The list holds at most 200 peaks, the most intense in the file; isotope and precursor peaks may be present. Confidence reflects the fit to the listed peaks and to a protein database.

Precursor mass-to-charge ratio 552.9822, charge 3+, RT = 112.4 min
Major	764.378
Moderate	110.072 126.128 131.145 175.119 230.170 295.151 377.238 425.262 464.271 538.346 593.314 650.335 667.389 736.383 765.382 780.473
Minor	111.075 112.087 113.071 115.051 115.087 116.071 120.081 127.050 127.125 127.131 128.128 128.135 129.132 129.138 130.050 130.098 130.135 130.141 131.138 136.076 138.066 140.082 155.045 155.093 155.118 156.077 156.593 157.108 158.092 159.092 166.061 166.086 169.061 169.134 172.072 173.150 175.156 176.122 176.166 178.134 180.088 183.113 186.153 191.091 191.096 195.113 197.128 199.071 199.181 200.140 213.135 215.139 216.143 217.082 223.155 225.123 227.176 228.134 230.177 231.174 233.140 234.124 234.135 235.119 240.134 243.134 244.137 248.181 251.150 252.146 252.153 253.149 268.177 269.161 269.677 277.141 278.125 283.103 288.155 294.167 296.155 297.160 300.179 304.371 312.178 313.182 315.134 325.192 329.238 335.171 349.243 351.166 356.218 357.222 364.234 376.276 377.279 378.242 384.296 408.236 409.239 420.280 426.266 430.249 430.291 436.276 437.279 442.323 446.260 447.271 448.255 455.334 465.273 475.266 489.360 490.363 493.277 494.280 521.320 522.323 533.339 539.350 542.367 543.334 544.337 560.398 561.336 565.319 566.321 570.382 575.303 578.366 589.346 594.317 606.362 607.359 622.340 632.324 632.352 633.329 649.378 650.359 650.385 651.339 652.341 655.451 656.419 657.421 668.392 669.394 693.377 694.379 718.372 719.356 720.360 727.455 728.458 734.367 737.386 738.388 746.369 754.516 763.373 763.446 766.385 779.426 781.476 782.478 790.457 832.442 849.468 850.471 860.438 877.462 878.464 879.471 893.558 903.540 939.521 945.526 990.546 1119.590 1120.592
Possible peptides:
1. [+229.1629]-FSEGNILELLHR (high)
PTMs: a TMT 6/10/11-plex tag on the N-terminus
Theoretical neutral mass: 1655.9198 Da
Protein's organism: Homo sapiens
Measured neutral mass: 1655.925 Da
Residues whose order the peaks leave open: none
Annotation:
imm H 110.072
imm H iso1 111.075
imm R-NH3 112.087
imm F 120.081
reporter ion 126.128
reporter ion 127.125
reporter ion 127.131
reporter ion 128.128
reporter ion 128.135
reporter ion 129.132
reporter ion 129.138
reporter ion 130.135
reporter ion 130.141
reporter ion 131.138
reporter ion 131.145
y2++ 156.593
y1-H2O 157.108
y1-NH3 158.092
int GN 172.072
y1 175.119
y1 iso1 176.122
int SE-H2O 199.071
int IL-CO 199.181
int NI-CO 200.140
y3++ 213.135
int LE-CO 215.139
int LE-CO iso1 216.143
int SE 217.082
int LH-CO 223.155
int LE-H2O 225.123
int IL 227.176
int NI 228.134
cleaved tag 230.170
cleaved tag iso1 231.174
int LE 243.134
int LE iso1 244.137
int LH 251.150
int LH iso1 252.153
y4++ 269.677
y2-H2O 294.167
y2-NH3 295.151
y2-NH3 iso1 296.155
y2 312.178
y2 iso1 313.182
y5-H2O++ 325.192
a1 349.243
int ILE 356.218
int ILE iso1 357.222
int LLH 364.234
b1 377.238
b1 iso1 378.242
y3-NH3 408.236
y3-NH3 iso1 409.239
y3 425.262
y3 iso1 426.266
a2 436.276
a2 iso1 437.279
b2-H2O 446.260
b2 464.271
b2 iso1 465.273
int ELLH 493.277
int ELLH iso1 494.280
y4-NH3 521.320
y4-NH3 iso1 522.323
y4 538.346
y4 iso1 539.350
a3 565.319
a3 iso1 566.321
b3-H2O 575.303
b3 593.314
b3 iso1 594.317
a4 622.340
b4-H2O 632.324
b4-H2O iso1 633.329
y5-H2O 649.378
b4 650.335
y5-NH3 650.359
y5-H2O iso1 650.385
b4 iso1 651.339
b4 iso2 652.341
y5 667.389
y5 iso1 668.392
y5 iso2 669.394
a5 736.383
a5 iso1 737.386
a5 iso2 738.388
b5-H2O 746.369
y6-NH3 763.446
b5 764.378
b5 iso1 765.382
b5 iso2 766.385
y6 780.473
y6 iso1 781.476
y6 iso2 782.478
a6 849.468
a6 iso1 850.471
b6-NH3 860.438
b6 877.462
b6 iso1 878.464
b6 iso2 879.471
y7 893.558
b7 990.546
b8 1119.590
b8 iso1 1120.592

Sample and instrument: The analysed material came from Homo sapiens. Conditions of this sample: run type: fraction series; material: cells; fraction: 6. Digested with trypsin. Fragmentation by HCD; spectra measured on Q Exactive HF.